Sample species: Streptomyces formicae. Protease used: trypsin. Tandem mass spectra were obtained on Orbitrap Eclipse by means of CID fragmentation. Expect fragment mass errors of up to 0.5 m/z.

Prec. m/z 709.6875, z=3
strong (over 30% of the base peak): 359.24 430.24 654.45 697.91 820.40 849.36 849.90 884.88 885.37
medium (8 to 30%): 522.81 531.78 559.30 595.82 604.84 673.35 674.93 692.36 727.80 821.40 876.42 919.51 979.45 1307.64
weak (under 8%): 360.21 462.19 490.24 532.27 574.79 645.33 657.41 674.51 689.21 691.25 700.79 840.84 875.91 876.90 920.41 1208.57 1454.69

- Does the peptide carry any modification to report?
  Yes. Reportable: a TMTpro tag on the N-terminus and carbamidomethylation on C4.

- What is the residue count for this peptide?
  The peptide has 16 residues.

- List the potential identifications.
    [TMTpro]-IENC[Carbamidomethyl]GTTQVFNEAPSR 0.99

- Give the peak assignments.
  - 359.24: y3
- 430.24: y4
- 559.30: y5
- 673.35: y6
- 820.40: y7
- 919.51: y8
- 574.79: y10^2
- 979.45: b6
- 490.24: b6^2
- 1208.57: b8
- 604.84: b8^2
- 1307.64: b9
- 654.45: b9^2
- 1454.69: b10
- 727.80: b10^2
- 849.36: b12^2
- 884.88: b13^2
- 595.82: b8-18^2
- 875.91: b13-18^2
- 360.21: y3 13C
- 674.51: y6 13C
- 920.41: y8 13C